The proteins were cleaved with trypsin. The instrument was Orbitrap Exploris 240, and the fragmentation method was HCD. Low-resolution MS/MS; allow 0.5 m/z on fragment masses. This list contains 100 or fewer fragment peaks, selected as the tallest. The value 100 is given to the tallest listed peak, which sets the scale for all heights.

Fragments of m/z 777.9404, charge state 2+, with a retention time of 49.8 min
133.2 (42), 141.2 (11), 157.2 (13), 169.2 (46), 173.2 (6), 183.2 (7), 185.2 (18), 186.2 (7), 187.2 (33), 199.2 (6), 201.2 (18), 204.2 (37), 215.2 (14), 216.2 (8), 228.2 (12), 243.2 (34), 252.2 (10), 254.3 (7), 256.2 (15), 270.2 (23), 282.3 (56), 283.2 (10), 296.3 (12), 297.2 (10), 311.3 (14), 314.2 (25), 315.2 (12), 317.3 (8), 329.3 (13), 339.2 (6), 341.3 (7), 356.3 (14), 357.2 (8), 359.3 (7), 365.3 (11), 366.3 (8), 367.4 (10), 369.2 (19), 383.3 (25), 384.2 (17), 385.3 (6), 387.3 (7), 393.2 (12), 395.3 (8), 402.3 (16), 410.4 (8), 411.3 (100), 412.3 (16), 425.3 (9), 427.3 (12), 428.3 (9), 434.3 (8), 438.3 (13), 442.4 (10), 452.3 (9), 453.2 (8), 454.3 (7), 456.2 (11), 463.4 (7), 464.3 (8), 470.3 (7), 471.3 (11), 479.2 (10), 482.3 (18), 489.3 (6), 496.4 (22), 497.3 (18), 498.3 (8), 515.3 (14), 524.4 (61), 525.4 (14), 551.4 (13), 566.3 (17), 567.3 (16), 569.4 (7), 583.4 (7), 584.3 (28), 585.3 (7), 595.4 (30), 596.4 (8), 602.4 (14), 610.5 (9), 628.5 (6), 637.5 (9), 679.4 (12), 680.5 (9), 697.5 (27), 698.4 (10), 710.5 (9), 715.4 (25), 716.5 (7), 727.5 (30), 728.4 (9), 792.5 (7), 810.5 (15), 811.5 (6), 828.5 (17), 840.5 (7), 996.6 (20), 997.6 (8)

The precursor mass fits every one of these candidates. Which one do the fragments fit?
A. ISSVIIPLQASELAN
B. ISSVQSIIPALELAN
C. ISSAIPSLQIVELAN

Answer: B, ISSVQSIIPALELAN. For the b and y ions, the match counts are 6 for A, 12 for B and 6 for C.

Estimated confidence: confident, 99%
Fragment assignments: 133.2 y_1; 204.2 y_2; 187.2 y_2-17; 727.5 y_7; 584.3 b_6-18; 697.5 b_7-18; 715.4 b_7; 270.2 b_3-18; 996.6 b_10; 369.2 b_4-18; 201.2 b_2; 828.5 b_8; 810.5 b_8-18; 602.4 b_6; 515.3 b_5; 728.4 y_7 isotope; 317.3 y_3; 997.6 b_10 isotope; 387.3 b_4; 716.5 b_7 isotope; 840.5 y_8; 183.2 b_2-18; 359.3 a_4; 173.2 a_2